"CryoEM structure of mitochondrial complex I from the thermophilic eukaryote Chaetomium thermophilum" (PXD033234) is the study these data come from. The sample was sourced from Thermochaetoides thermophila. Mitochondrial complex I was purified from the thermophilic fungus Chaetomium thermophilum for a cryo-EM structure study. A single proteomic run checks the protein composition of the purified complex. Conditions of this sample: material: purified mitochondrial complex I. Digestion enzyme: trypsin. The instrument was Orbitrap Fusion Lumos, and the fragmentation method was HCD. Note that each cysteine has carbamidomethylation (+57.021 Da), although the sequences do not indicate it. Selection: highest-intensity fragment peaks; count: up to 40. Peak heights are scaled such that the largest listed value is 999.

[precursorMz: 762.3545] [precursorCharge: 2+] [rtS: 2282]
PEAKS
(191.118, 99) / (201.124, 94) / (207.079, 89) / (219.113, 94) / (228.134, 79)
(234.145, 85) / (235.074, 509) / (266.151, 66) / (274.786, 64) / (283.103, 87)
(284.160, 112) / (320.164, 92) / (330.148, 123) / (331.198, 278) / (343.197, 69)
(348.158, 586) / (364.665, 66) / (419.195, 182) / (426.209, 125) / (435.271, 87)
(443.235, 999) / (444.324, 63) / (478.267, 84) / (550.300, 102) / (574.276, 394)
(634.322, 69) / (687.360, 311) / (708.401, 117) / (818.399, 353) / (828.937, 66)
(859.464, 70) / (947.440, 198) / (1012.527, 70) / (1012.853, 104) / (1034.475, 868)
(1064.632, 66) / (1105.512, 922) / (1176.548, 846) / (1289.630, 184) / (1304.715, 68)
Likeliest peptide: M[Oxidation]SLAASEMLMPGNR, probability 0.99
Mods: oxidation on M1; Formula: C61H106N18O21S3; Calculated monoisotopic mass: 1522.6942 Da; Precursor mass error: +0.2 ppm; Intensity explained: 79%; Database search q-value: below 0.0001; Source protein: chitin synthase (CTHT_0030070, G0S3N9); Residues: 1770-1783; Protein's organism: Chaetomium thermophilum
Identified fragments: 201.124 (SL internal), 207.079 (a2), 235.074 (b2), 284.160 (b3-CH4SO), 320.164 (a3), 330.148 (b3-H2O), 343.197 (SLAA internal), 348.158 (b3), 419.195 (b4), 426.209 (y4-NH3), 443.235 (y4), 574.276 (y5), 687.360 (y6), 818.399 (y7), 947.440 (y8), 1034.475 (y9), 1105.512 (y10), 1176.548 (y11), 1289.630 (y12)